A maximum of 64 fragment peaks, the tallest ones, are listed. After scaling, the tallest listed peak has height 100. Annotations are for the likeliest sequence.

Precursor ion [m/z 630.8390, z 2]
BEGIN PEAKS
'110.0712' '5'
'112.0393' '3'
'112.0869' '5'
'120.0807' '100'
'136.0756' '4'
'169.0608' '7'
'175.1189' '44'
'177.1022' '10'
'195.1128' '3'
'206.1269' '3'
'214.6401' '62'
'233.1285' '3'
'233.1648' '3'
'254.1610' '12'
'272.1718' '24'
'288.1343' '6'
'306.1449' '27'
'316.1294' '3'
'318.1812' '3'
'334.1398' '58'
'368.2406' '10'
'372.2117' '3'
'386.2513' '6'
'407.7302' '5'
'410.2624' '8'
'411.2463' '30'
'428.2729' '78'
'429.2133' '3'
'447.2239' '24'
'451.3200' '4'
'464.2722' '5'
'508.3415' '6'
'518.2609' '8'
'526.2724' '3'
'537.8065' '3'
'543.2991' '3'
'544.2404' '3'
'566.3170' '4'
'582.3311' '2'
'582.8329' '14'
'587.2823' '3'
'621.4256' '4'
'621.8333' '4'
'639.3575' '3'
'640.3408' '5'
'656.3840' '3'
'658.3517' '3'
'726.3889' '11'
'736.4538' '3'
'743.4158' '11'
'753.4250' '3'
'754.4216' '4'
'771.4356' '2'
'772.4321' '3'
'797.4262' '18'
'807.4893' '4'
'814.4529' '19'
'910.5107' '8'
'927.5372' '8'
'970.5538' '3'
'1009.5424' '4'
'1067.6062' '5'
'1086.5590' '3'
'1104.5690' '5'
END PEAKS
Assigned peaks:
175.1189 → y1
428.2729 → y3
543.2991 → y4
656.3840 → y5
743.4158 → y6
372.2117 → y6++
814.4529 → y7
407.7302 → y7++
927.5372 → y8
464.2722 → y8++
537.8065 → y9++
566.3170 → y10++
334.1398 → b3
447.2239 → b4
518.2609 → b5
1086.5590 → b10
410.2624 → y3-H2O
411.2463 → y3-NH3
526.2724 → y4-NH3
639.3575 → y5-NH3
726.3889 → y6-NH3
797.4262 → y7-NH3
910.5107 → y8-NH3
169.0608 → b2-H2O
316.1294 → b3-H2O
429.2133 → b4-H2O
587.2823 → b6-H2O
306.1449 → a3
621.8333 → prec-H2O++
254.1610 → internal PR
318.1812 → internal GFL
112.0869 → imm. R-NH3
120.0807 → imm. F
Best match: [+42.0106]-SGFLASLDPRR (99%)
Chemical formula: C55H89N17O17; Precursor mass error: +1.0 ppm; Share of listed intensity explained: 71%; Bond coverage: 9 of 10; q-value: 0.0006; Measured neutral mass: 1259.663 Da

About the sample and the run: The study covers Acyrthosiphon pisum and Mus musculus. Experimental condition: material: tissue membrane protein fraction (pooled TMT mix of six tissues); tmt channels: kidney, heart, brain, liver, brown adipose tissue, white adipose tissue (2 replicates each), tissue mixture; extract: SDC-ACE enriched de-palmitoylated peptides; method: TMTpro labelling, high pH RP fractionation, Orbitrap Exploris 480, HCD; fraction: high pH fraction 04. Proteins were cut into peptides with trypsin. The fragmentation method was HCD.